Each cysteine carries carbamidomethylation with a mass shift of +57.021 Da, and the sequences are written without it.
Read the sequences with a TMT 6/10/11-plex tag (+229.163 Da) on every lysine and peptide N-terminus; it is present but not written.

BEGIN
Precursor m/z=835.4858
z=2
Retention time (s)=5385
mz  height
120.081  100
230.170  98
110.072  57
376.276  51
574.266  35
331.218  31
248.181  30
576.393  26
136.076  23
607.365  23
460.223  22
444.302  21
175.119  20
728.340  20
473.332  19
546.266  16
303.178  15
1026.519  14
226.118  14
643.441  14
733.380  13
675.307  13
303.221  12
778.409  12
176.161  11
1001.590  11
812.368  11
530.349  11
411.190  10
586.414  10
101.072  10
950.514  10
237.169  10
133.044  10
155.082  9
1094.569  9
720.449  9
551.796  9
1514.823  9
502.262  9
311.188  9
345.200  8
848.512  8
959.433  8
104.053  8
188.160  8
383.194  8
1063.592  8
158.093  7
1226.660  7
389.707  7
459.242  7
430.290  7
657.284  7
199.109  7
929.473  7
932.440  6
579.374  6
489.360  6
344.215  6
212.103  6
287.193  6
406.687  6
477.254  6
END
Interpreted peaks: y1 +K (376.276), y2 +L (489.360), y3 +S (576.393), y6 +QMD (950.514), y7 +L (1063.592), y8 +Y (1226.660), b1 +T (331.218), b2 +L (444.302), b3 +Y (607.365), b4 +L (720.449), b5 +Q (848.512), b7 +MD (1094.569), a1 (303.221), a3 (579.374), immonium Q (101.072), immonium M (104.053), immonium Y (136.076), intact tag (230.170)
Leading candidate: TLYLQMDSLK
Probability: 0.99
Other contenders: none
Mods: only the fixed ones
Chemical formula: C70[13C]8H130N14[15N]2O21S
Theoretical neutral mass: 1668.9526 Da
Share of listed intensity explained: 36%
Backbone bonds with an ion: 8 of 9
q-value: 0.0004
Measured neutral mass: 1668.957 Da
Cleavage: one end was not made by the enzyme
Stretches of unproven order: M6-D7

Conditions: The sample was prepared from Felis catus. Sample conditions: material: serum. The protease here was trypsin. Spectra were acquired on Q Exactive.